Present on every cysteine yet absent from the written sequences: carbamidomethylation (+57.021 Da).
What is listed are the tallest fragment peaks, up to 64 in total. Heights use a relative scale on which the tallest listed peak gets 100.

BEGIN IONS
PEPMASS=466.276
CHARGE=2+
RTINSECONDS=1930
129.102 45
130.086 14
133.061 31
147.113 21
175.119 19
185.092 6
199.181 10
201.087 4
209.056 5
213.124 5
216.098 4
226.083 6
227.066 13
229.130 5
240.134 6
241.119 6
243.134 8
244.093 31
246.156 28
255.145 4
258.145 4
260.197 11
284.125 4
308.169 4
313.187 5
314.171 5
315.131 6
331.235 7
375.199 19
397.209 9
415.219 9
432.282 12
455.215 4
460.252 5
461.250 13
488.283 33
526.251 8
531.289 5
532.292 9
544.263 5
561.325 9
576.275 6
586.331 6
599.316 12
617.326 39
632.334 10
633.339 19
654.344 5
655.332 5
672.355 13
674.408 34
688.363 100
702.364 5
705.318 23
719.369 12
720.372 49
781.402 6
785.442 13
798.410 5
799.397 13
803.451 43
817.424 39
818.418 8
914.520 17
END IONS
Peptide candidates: {"KELETALK": "confident"}
Mods: none
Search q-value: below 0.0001
Neutral mass: 930.537 Da
Peaks accounted for: 129.102 is y1-H2O+ | 130.086 is y1-NH3+ | 147.113 is y1+ | 240.134 is b2-H2O+ | 241.119 is b2-NH3+ | 258.145 is b2+ | 260.197 is y2+ | 331.235 is y3+ | 415.219 is internal LETA | 432.282 is y4+ | 561.325 is y5+ | 654.344 is b6-H2O+ | 655.332 is b6-NH3+ | 672.355 is b6+ | 674.408 is y6+ | 785.442 is b7+ | 803.451 is y7+
Looks chimeric with: DQAEIEAR (2+), giving 175.119 is y1+ | 244.093 is b2+ | 246.156 is y2+ | 315.131 is b3+ | 375.199 is y3+ | 488.283 is y4+ | 617.326 is y5+ | 688.363 is y6+

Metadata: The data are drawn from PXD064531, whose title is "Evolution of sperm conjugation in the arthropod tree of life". The sample: organism: Cuerna striata; material: spermatostyles (pooled from several males); extract: SDS-PAGE gel slice, in-gel tryptic digest; fraction: gel slice 2. The proteins had been digested by trypsin. Acquisition was done on Orbitrap Fusion Lumos.